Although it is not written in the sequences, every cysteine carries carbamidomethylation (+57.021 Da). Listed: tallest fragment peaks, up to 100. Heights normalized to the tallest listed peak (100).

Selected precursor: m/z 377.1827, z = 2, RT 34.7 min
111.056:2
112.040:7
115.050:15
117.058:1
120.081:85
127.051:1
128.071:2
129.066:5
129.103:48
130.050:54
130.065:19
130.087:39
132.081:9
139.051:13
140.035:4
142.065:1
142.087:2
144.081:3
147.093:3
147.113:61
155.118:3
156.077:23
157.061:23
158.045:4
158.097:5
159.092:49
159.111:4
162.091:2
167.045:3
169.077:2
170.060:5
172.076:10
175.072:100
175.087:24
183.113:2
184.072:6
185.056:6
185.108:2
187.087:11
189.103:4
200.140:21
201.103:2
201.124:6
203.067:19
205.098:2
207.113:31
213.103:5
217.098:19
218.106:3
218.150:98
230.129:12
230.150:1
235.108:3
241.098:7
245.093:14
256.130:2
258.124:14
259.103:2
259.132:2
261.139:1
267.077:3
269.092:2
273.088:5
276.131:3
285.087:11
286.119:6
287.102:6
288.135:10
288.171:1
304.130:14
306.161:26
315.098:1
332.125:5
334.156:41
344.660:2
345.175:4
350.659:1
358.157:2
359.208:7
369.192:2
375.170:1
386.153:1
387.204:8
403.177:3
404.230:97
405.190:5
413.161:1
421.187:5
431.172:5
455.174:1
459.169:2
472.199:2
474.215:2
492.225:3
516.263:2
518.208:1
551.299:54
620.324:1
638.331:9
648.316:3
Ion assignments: 147.113 (y1 +K); 218.150 (y2 +A); 404.230 (y3 +W); 551.299 (y4 +F); 638.331 (y5 +S); 203.067 (b2 +DS); 129.103 (y1-H2O); 130.087 (y1-NH3); 200.140 (y2-H2O); 201.124 (y2-NH3); 387.204 (y3-NH3); 620.324 (y5-H2O); 185.056 (b2-H2O); 332.125 (b3-H2O); 518.208 (b4-H2O); 175.072 (a2); 207.113 (int. SF-CO); 217.098 (int. SF-H2O); 230.129 (int. WA-CO); 235.108 (int. SF); 258.124 (int. WA); 306.161 (int. FW-CO); 334.156 (int. FW); 403.177 (int. SFW-H2O); 405.190 (int. FWA); 421.187 (int. SFW); 492.225 (int. SFWA); 120.081 (Imm-F); 159.092 (Imm-W)
Possible identities:
1. DSFWAK (confidence 99%)
Modifications: none
Chemical formula: C36H48N8O10
Error: +2.0 ppm
Intensity explained: 68%
Protein match: Drebrin-like protein (DBNL, Q9UJU6)
Observed mass: 752.351 Da

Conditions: Organism(s): Homo sapiens. Protease: trypsin. Fragmentation method: HCD.